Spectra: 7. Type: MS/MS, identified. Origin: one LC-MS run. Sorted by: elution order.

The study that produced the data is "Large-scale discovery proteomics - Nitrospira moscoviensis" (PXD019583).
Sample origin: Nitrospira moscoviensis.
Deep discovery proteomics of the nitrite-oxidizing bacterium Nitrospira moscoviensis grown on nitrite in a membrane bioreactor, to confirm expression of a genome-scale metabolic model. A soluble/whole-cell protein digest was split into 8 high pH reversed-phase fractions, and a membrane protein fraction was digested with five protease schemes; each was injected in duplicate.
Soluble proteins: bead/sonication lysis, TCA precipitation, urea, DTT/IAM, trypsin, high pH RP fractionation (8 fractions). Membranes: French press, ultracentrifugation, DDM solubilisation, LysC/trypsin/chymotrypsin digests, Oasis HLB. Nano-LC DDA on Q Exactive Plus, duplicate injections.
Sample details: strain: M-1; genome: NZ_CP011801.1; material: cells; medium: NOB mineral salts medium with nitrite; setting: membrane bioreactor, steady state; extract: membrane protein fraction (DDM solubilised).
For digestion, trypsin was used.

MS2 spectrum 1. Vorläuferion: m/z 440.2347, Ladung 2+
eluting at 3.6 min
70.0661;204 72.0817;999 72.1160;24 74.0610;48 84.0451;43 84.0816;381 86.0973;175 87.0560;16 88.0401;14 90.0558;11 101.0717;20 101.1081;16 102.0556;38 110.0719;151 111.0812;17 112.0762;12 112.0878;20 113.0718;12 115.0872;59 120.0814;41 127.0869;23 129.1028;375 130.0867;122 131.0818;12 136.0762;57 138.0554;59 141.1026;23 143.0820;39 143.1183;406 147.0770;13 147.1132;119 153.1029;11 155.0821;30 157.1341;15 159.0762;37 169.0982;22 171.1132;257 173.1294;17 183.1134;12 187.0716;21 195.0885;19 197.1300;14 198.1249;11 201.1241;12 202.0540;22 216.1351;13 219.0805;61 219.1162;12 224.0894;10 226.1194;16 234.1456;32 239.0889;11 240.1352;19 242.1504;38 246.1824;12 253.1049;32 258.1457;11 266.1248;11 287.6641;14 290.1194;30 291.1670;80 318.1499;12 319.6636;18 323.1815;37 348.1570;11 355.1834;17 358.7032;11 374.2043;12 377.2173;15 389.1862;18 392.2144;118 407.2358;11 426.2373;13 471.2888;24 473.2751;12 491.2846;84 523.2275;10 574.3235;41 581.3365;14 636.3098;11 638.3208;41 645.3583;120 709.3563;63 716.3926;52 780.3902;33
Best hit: VAAM(+15.99)VTGSK
Reliability: near certain, 99%
Share of listed intensity explained: 74%
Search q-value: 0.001
Protein match: Vitamin B12-dependent ribonucleotide reductase (nrdJ, A0A0K2GCN6)
Identified fragments: y1 at 147.1132; y2 at 234.1456; y3 at 291.1670; y4 at 392.2144; y5 at 491.2846; y6 at 638.3208; y6++ at 319.6636; y7 at 709.3563; y7++ at 355.1834; y8 at 780.3902; b2 at 171.1132; b3 at 242.1504; b4 at 389.1862; y1-H2O at 129.1028; y1-NH3 at 130.0867; y2-H2O at 216.1351; y4-H2O at 374.2043; y5-H2O at 473.2751; y6-CH4SO at 574.3235; y6-CH4SO++ at 287.6641; y7-CH4SO at 645.3583; y7-CH4SO++ at 323.1815; y8-CH4SO at 716.3926; b2-H2O at 153.1029; a2 at 143.1183; int. AA-CO at 115.0872; int. TG-CO at 131.0818; int. AA at 143.0820; int. TG at 159.0762; int. VT-CO at 173.1294; int. VT-H2O at 183.1134; int. VT at 201.1241; int. AM(+15.99) at 219.0805; int. VTG-H2O at 240.1352; int. VTG at 258.1457; int. AAM(+15.99) at 290.1194; int. AM(+15.99)V at 318.1499; int. M(+15.99)VT at 348.1570; imm V at 72.0817; imm T at 74.0610; imm K-NH3 at 84.0816; imm K at 101.1081

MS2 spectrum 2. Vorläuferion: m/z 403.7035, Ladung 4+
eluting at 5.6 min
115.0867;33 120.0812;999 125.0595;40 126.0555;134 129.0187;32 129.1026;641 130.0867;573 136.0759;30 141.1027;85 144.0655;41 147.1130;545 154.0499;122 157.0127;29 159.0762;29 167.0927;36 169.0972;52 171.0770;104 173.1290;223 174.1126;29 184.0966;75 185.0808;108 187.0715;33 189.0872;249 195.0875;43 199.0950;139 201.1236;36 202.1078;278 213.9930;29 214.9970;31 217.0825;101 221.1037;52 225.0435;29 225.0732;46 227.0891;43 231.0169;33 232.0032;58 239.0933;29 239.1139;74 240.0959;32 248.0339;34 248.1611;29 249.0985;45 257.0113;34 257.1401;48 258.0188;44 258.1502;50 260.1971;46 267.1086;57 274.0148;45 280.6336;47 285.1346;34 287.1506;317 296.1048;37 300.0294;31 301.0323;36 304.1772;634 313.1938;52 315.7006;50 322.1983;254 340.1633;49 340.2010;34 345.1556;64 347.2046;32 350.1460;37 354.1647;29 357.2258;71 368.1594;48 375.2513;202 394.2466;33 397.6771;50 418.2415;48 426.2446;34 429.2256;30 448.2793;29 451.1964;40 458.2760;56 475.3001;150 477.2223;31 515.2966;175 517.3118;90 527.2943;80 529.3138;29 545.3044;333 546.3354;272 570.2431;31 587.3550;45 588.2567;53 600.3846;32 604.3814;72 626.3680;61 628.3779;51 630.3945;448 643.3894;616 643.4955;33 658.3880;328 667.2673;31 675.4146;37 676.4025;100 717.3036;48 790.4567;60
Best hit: SEEHTTHFPATRAK
Reliability: very likely, 90%
Share of listed intensity explained: 44%
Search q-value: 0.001
Protein match: UPF0114 protein NITMOv2_0509 (NITMOv2_0509, A0A0K2G7P5)
Identified fragments: y1 at 147.1130; y4 at 475.3001; y5 at 546.3354; y6 at 643.3894; y6++ at 322.1983; y7 at 790.4567; b2 at 217.0825; y1-H2O at 129.1026; y1-NH3 at 130.0867; y2-NH3 at 201.1236; y3-NH3 at 357.2258; y4-NH3 at 458.2760; y5-NH3 at 529.3138; y6-NH3 at 626.3680; y6-H2O++ at 313.1938; b6-H2O at 667.2673; a2 at 189.0872; int. HTT at 340.1633; int. EHT-H2O at 350.1460; int. EHT at 368.1594; int. PATR at 426.2446; int. HTTH at 477.2223; imm F at 120.0812

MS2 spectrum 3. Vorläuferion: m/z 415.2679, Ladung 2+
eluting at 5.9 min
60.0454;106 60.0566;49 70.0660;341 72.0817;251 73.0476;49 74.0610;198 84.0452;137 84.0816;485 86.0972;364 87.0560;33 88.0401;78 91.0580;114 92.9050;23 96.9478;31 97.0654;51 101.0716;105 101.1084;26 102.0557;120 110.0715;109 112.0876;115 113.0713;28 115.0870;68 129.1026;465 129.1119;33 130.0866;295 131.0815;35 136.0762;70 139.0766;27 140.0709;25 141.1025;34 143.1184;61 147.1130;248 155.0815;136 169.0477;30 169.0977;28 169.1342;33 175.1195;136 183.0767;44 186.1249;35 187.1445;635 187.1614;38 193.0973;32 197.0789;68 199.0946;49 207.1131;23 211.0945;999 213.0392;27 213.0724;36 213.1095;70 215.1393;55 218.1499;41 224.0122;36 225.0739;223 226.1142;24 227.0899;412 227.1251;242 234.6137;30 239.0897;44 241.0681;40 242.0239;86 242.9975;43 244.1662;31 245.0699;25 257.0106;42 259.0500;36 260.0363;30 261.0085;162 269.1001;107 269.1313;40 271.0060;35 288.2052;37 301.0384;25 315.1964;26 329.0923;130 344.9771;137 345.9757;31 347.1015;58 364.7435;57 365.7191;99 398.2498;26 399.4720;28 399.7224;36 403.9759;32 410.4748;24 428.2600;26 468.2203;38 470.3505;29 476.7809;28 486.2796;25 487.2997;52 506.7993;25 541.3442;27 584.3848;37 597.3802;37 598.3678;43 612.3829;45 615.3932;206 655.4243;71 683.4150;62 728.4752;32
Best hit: TLGRLAAK
Reliability: near certain, 98%
Share of listed intensity explained: 37%
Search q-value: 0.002
Protein match: Large ribosomal subunit protein uL13 (rplM, A0A0K2GC42)
Identified fragments: y1 at 147.1130; y2 at 218.1499; y6 at 615.3932; y7 at 728.4752; y7++ at 364.7435; b2 at 215.1393; b4 at 428.2600; b5 at 541.3442; b6 at 612.3829; b7 at 683.4150; y1-H2O at 129.1026; y1-NH3 at 130.0866; y6-NH3 at 598.3678; a1 at 74.0610; a2 at 187.1445; a3 at 244.1662; a6 at 584.3848; a7 at 655.4243; int. GRLA at 398.2498; imm K-NH3 at 84.0816; imm L/I at 86.0972; imm K at 101.1084; imm R-NH3 at 112.0876; imm R at 129.1119

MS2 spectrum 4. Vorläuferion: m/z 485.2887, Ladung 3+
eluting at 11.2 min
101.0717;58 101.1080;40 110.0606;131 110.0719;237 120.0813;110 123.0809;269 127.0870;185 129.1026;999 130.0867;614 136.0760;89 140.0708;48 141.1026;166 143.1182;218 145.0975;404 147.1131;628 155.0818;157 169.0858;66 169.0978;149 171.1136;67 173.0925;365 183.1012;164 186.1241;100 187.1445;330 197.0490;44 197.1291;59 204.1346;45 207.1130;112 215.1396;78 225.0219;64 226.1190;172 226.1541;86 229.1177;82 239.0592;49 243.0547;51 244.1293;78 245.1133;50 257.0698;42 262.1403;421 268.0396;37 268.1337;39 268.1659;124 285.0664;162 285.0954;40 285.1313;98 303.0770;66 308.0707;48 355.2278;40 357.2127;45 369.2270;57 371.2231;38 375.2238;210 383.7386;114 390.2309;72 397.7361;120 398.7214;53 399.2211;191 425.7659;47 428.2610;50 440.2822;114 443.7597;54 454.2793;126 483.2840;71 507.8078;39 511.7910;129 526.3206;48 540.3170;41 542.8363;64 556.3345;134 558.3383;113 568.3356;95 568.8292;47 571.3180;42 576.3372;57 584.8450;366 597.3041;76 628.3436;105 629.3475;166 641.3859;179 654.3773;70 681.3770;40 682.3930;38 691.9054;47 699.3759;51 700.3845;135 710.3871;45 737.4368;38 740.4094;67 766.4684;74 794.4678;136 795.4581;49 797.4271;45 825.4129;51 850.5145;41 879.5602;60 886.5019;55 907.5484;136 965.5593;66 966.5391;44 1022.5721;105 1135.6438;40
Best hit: ATLGPKGRNAILDK
Reliability: near certain, 99%
Share of listed intensity explained: 43%
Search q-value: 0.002
Protein match: Chaperonin GroEL (groEL, A0A0K2G9S5)
Identified fragments: y1 at 147.1131; y2 at 262.1403; y3 at 375.2238; y8++ at 443.7597; y9++ at 507.8078; y10++ at 556.3345; y11++ at 584.8450; y11+++ at 390.2309; y12++ at 641.3859; y13++ at 691.9054; b2 at 173.0925; b11++ at 540.3170; b13++ at 654.3773; y1-H2O at 129.1026; y1-NH3 at 130.0867; y2-H2O at 244.1293; y2-NH3 at 245.1133; y3-H2O at 357.2127; y11-NH3++ at 576.3372; b2-H2O at 155.0818; b3-H2O at 268.1659; a2 at 145.0975; imm K at 101.1080

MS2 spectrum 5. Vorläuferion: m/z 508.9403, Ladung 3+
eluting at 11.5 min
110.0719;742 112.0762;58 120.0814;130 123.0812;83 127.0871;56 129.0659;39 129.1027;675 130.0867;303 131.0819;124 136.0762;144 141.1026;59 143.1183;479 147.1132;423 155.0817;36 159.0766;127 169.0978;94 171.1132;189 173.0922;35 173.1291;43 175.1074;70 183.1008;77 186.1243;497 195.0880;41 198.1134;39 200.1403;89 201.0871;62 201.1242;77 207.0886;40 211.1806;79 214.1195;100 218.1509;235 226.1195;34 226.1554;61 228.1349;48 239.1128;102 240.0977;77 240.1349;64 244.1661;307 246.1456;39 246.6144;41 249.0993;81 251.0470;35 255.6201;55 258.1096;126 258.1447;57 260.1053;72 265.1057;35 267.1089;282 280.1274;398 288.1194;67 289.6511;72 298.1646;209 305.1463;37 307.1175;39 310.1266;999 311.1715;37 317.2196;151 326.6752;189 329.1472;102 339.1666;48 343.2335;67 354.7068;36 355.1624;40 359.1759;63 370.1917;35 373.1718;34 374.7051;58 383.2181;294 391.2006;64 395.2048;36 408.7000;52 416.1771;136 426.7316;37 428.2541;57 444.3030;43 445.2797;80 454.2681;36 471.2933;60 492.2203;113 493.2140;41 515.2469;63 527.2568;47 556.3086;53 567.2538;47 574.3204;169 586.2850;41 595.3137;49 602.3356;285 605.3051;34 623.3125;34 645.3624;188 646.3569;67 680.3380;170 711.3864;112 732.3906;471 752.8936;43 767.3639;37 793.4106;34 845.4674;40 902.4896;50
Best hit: HEKDIGLSAEQVAK
Reliability: near certain, 99%
Share of listed intensity explained: 42%
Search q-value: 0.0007
Protein match: Periplasmic heavy metal sensor (NITMOv2_3763, A0A0K2GH25)
Identified fragments: y1 at 147.1132; y2 at 218.1509; y3 at 317.2196; y4 at 445.2797; y5 at 574.3204; y6 at 645.3624; y7 at 732.3906; y8 at 845.4674; y9 at 902.4896; b2 at 267.1089; b3 at 395.2048; b4++ at 255.6201; b5 at 623.3125; b6 at 680.3380; y1-H2O at 129.1027; y1-NH3 at 130.0867; y2-H2O at 200.1403; y2-NH3 at 201.1242; y4-NH3 at 428.2541; y5-H2O at 556.3086; b2-H2O at 249.0993; b4-H2O at 492.2203; b4-H2O++ at 246.6144; b5-H2O at 605.3051; a2 at 239.1128; int. GLS-H2O at 240.1349; int. GLS at 258.1447; int. SAE at 288.1194; int. AEQ at 329.1472; int. EKD-H2O at 355.1624; int. EKD at 373.1718; int. SAEQ at 416.1771; imm H at 110.0719

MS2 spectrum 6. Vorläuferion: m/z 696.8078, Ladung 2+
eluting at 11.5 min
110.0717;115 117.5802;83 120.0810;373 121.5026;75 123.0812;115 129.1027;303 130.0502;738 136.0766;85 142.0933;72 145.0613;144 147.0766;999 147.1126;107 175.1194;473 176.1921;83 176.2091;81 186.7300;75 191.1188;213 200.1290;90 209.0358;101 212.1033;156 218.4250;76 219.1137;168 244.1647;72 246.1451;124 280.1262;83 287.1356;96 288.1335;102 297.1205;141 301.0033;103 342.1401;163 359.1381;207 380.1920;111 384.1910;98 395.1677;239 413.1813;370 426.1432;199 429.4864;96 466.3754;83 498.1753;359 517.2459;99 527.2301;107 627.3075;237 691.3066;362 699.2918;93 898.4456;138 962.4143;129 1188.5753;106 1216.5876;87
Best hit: GSGSAAPSSPGGM(+15.99)SVQ
Reliability: very likely, 90%
Share of listed intensity explained: 43%
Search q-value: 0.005
Protein match: Periplasmic heavy metal sensor (NITMOv2_3763, A0A0K2GH25)
Identified fragments: y1 at 147.0766; y2 at 246.1451; y7 at 691.3066; y10 at 962.4143; b2 at 145.0613; y1-NH3 at 130.0502; y7-CH4SO at 627.3075; b5-H2O at 342.1401; b6-H2O at 413.1813; int. PGG at 212.1033; int. GSAA at 287.1356; int. PGGM(+15.99) at 359.1381

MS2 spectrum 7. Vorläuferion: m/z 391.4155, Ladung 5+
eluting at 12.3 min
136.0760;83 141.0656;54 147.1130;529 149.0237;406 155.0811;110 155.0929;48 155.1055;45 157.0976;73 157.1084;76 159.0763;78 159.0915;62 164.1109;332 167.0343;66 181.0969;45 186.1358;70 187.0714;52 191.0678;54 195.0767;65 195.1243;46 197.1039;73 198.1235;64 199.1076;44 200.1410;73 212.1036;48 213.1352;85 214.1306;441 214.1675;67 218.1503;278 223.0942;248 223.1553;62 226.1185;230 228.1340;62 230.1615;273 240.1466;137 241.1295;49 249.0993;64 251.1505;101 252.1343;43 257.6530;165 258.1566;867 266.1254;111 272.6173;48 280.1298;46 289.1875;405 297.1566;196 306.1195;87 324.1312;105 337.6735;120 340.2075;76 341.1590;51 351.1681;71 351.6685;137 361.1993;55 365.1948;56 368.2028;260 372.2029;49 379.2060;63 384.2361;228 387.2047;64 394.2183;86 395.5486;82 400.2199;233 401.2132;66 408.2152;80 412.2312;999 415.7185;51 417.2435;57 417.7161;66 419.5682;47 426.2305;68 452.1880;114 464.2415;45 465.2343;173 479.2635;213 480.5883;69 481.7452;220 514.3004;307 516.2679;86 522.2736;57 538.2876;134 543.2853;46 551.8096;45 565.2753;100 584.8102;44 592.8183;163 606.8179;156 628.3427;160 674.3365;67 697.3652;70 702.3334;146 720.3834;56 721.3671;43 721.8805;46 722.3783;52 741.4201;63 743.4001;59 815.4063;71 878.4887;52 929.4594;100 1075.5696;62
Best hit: RTPGVGEHQLHINPQAAK
Reliability: near certain, 99%
Share of listed intensity explained: 60%
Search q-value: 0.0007
Identified fragments: y1 at 147.1130; y2 at 218.1503; y3 at 289.1875; y4 at 417.2435; y5 at 514.3004; y5++ at 257.6530; y6 at 628.3427; y7 at 741.4201; y8 at 878.4887; y11+++ at 419.5682; y13++ at 721.8805; b2 at 258.1566; b4 at 412.2312; b7 at 697.3652; b8++ at 417.7161; b9++ at 481.7452; b10 at 1075.5696; b10++ at 538.2876; b11++ at 606.8179; b13++ at 720.3834; b13+++ at 480.5883; y2-H2O at 200.1410; y4-NH3 at 400.2199; y10-NH3++ at 551.8096; b2-H2O at 240.1466; b2-NH3 at 241.1295; b4-H2O at 394.2183; a2 at 230.1615; a4 at 384.2361; int. PG at 155.0811; int. GV at 157.0976; int. GE-CO at 159.0763; int. TP-H2O at 181.0969; int. GE at 187.0714; int. PQ-CO at 198.1235; int. TP at 199.1076; int. NP at 212.1036; int. LH-CO at 223.1553; int. PQ at 226.1185; int. IN at 228.1340; int. LH at 251.1505; int. HQ at 266.1254; int. PQA at 297.1566; int. GEH-H2O at 306.1195; int. GEH at 324.1312; int. HIN at 365.1948; int. GEHQ at 452.1880; int. HQLH at 516.2679; y13++ 13C at 722.3783